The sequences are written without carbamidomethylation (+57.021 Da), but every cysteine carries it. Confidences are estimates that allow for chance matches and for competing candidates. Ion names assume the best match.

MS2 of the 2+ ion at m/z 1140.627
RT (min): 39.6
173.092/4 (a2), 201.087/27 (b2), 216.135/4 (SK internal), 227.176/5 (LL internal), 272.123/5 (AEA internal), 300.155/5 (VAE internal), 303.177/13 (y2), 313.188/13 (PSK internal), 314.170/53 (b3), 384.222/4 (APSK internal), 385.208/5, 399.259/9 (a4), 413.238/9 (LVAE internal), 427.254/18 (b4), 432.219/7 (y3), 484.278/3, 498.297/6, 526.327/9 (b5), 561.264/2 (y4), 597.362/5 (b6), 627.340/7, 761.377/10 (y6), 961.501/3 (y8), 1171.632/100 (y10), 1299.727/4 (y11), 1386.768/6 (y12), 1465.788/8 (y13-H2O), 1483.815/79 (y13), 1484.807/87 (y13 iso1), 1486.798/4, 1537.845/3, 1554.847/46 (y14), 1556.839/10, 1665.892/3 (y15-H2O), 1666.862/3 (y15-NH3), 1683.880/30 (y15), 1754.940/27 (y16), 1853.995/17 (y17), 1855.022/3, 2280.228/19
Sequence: AELLVAEAPSKPITVTVEEQR
Reliability: secure, 99%
Mods: none
Taxon: Mus musculus
Precursor neutral mass: 2279.239 Da

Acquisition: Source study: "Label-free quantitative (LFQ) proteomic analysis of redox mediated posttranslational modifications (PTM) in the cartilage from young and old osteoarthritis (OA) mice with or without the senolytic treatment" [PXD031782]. The sample derives from Mus musculus. The study asks whether intra-articular senolytic treatment (UBX0101, a p53/MDM2 interaction inhibitor) changes oxidative post-translational modifications (advanced glycation and lipoxidation end products) and protein abundance in knee joint cartilage of young and aged mice with surgically induced osteoarthritis. Young (10 week) and aged (19 month) male mice received anterior cruciate ligament transection and then vehicle or UBX0101 injections, and cartilage proteins were analysed by label-free proteomics. Experimental condition: strain: C57BL/6; material: knee joint cartilage; health: osteoarthritis (anterior cruciate ligament transection). The enzyme used for digestion was trypsin. MS instrument: Q Exactive HF.